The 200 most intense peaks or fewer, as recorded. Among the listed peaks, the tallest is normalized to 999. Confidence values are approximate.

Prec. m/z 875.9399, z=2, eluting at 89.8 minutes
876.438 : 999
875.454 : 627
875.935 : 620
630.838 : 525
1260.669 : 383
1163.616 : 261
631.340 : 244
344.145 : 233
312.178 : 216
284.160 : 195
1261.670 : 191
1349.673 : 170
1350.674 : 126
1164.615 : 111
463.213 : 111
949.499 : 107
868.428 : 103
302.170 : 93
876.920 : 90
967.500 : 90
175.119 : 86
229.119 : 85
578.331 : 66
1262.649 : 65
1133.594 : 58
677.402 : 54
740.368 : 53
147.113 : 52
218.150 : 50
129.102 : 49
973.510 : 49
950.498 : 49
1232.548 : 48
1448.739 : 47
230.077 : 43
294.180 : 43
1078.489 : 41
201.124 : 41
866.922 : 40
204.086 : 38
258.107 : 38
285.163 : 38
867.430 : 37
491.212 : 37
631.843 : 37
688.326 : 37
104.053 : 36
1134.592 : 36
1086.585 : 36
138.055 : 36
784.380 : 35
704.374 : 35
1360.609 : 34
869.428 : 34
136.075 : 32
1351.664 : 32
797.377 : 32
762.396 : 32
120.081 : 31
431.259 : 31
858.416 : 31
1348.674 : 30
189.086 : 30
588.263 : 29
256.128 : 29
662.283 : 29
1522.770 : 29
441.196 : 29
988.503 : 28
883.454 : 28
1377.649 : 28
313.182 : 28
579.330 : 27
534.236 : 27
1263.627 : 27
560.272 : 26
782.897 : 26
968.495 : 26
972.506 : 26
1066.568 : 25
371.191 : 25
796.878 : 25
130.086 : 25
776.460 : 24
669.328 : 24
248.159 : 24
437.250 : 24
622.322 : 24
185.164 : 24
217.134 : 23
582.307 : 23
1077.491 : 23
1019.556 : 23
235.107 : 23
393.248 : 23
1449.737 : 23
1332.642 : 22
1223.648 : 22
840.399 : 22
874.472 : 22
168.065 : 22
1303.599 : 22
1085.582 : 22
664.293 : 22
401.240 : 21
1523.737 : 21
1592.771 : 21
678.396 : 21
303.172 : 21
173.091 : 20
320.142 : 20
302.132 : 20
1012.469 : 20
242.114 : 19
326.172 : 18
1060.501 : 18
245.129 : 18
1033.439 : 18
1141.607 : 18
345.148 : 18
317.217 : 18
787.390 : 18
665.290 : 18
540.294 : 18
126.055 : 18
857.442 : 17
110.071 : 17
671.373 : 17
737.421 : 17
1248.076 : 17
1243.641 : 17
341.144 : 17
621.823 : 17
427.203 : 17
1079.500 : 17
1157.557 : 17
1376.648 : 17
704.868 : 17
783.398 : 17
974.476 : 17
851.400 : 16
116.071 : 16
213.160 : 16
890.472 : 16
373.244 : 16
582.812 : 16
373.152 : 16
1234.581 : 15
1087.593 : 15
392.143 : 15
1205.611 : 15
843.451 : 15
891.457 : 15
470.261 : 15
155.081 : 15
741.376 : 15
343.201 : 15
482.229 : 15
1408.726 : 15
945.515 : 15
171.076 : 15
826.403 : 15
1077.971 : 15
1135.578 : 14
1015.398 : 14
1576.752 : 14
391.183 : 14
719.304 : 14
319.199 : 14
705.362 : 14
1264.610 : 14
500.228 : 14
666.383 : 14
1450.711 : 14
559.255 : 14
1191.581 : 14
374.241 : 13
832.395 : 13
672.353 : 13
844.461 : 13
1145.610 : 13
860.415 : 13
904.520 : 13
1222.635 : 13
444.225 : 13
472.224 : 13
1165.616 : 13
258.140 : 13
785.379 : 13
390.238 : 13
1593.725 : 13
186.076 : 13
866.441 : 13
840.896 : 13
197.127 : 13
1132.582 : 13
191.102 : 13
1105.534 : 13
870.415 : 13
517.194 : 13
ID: VEDFPPVVQAELDHR (confidence 0.99)
Modified residues: none
Molecular formula: C78H119N21O25
Mass error: -1.9 ppm
Explained intensity: 51%
Bonds covered: 14 of 14
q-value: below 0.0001
Stretches of unproven order: none
Explained peaks: 175.119 y(1); 312.178 y(2); 427.203 y(3); 540.294 y(4); 669.328 y(5); 740.368 y(6); 868.428 y(7); 967.500 y(8); 1066.568 y(9); 1163.616 y(10); 582.307 y(10)^2; 1260.669 y(11); 630.838 y(11)^2; 704.374 y(12)^2; 1522.770 y(13); 826.403 y(14)^2; 229.119 b(2); 344.145 b(3); 491.212 b(4); 588.263 b(5); 784.380 b(7); 883.454 b(8); 1576.752 b(14); 851.400 y(7)-17; 1145.610 y(10)-18; 1243.641 y(11)-17; 622.322 y(11)-17^2; 201.124 a(2); 560.272 a(5); 875.935 p^2; 197.127 internal PV; 217.134 internal FP-28; 245.129 internal FP; 294.180 internal PPV; 392.143 internal EDF; 393.248 internal PPVV; 110.071 imm. H; 120.081 imm. F; 313.182 y(2) M+1; 345.148 b(3) M+1; 582.812 y(10)^2 M+1; 631.340 y(11)^2 M+1; 631.843 y(11)^2 M+2; 741.376 y(6) M+1; 785.379 b(7) M+1; 869.428 y(7) M+1; 876.438 p^2 M+1; 968.495 y(8) M+1; 1164.615 y(10) M+1; 1165.616 y(10) M+2; 1261.670 y(11) M+1
Probably co-isolated: MPGSVTDEESPFNEC(cam)AHAYLAATK [z=3] - 147.113 y(1); 248.159 y(2); 319.199 y(3); 373.152 b(4); 472.224 b(5); 666.383 y(6); 737.421 y(7); 874.472 y(8); 945.515 y(9); 1234.581 y(11)

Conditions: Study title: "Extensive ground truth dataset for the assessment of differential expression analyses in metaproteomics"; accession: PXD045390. Enzymatic digestion was performed using trypsin. Instrument: Orbitrap Exploris 480, HCD.